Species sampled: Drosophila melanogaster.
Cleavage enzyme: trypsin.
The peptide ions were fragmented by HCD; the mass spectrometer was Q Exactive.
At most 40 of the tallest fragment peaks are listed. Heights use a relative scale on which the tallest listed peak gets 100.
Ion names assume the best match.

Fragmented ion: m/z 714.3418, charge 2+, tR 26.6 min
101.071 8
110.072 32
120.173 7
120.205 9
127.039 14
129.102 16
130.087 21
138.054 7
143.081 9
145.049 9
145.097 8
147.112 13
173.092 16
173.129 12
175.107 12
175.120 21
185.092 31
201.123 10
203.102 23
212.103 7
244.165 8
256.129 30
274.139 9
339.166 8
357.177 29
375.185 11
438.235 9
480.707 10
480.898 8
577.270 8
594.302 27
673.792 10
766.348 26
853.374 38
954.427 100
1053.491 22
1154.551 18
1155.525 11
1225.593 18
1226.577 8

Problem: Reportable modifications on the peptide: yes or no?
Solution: No, none.

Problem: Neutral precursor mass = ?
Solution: In daltons, 1426.669, from (m/z − 1.00728) × 2.

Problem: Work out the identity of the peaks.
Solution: 175.120 y1 +R; 594.302 y4 +QYQ; 766.348 y6 +GD; 853.374 y7 +S; 954.427 y8 +T; 1053.491 y9 +V; 1154.551 y10 +T; 1225.593 y11 +A; 203.102 b2 +TT; 274.139 b3 +A; 375.185 b4 +T; 577.270 y4-NH3; 185.092 b2-H2O; 256.129 b3-H2O; 357.177 b4-H2O; 175.107 a2; 145.097 TA-CO internal; 173.092 TA internal; 173.129 TV-CO internal; 201.123 TV internal; 101.071 imm. Q

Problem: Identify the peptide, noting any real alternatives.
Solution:
* TTATVTSGDQYQR - secure

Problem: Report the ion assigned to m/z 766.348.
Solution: Ion: y6. m/z: 766.348. Corresponds to the last 6 residues (GDQYQR), charge 1+.

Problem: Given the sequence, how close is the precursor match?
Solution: m/z calculated: 714.3417. Resulting error: +0.1 ppm.